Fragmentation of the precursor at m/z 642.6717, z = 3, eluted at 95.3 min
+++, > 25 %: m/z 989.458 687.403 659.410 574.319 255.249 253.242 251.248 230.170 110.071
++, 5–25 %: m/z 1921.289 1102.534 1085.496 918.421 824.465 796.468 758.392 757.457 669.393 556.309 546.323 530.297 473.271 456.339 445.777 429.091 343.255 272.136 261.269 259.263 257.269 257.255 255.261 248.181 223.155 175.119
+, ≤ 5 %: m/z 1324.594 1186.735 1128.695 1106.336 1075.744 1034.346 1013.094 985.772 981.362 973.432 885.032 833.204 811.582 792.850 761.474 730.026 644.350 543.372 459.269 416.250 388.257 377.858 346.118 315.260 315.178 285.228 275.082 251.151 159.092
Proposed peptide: [+229.1629]-WGTIHIAC[+57.0215]NNAGINR, confident
Mods: a TMT 6/10/11-plex tag on the N-terminus and carbamidomethylation on C8
Mass error: +2.1 ppm
Matched intensity: 60%
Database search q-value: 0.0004
Labelled peaks: 110.071 immonium H; 159.092 immonium W; 175.119 y1; 223.155 internal-IH-CO; 230.170 whole tag; 251.151 internal-IH; 272.136 y2-NH3; 275.082 internal-C[+57.0215]N; 346.118 internal-AC[+57.0215]N; 388.257 a1; 416.250 b1; 459.269 y4; 473.271 b2; 546.323 a3; 556.309 b3-H2O; 574.319 b3; 644.350 y6; 659.410 a4; 669.393 b4-H2O; 687.403 b4; 758.392 y7; 796.468 a5; 824.465 b5; 918.421 y8; 989.458 y9; 1102.534 y10

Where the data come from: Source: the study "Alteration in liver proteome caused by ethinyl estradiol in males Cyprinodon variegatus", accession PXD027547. The sample comes from Cyprinodon variegatus. Sample details: run type: fraction series; material: liver; sex: male; TMT mix: 5 ethinyl estradiol 100 ng/L pools and 5 solvent control (DMSO) pools; time: 7 days exposure. Proteolytic enzyme: trypsin. The instrument used was LTQ Orbitrap Elite.